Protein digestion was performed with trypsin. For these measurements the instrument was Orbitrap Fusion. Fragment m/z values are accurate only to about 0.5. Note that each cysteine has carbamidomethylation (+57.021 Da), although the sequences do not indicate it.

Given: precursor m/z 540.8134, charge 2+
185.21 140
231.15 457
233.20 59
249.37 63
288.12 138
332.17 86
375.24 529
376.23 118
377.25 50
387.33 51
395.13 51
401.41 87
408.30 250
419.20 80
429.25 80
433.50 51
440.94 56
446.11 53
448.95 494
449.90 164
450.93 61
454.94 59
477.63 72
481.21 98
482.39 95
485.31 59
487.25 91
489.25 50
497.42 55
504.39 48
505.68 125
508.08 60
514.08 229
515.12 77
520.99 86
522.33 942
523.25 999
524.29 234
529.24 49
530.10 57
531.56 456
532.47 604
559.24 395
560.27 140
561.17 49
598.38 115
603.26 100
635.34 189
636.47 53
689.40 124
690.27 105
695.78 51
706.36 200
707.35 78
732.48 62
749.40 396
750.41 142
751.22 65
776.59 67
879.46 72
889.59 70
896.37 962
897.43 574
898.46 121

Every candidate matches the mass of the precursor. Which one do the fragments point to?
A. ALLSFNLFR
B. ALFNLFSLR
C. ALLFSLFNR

Best fit: B

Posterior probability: 0.99
Annotated peaks:
- 185.21: b2
- 288.12: y2
- 332.17: b3
- 375.24: y3
- 376.23: y3 isotope
- 429.25: b4-NH3
- 446.11: b4
- 448.95: y7++
- 504.39: y4-H2O
- 522.33: y4
- 531.56: prec-H2O++
- 559.24: b5
- 560.27: b5 isotope
- 635.34: y5
- 636.47: y5 isotope
- 689.40: b6-NH3
- 706.36: b6
- 707.35: b6 isotope
- 732.48: y6-NH3
- 749.40: y6
- 750.41: y6 isotope
- 879.46: y7-NH3
- 889.59: b8-NH3
- 896.37: y7
- 897.43: y7 isotope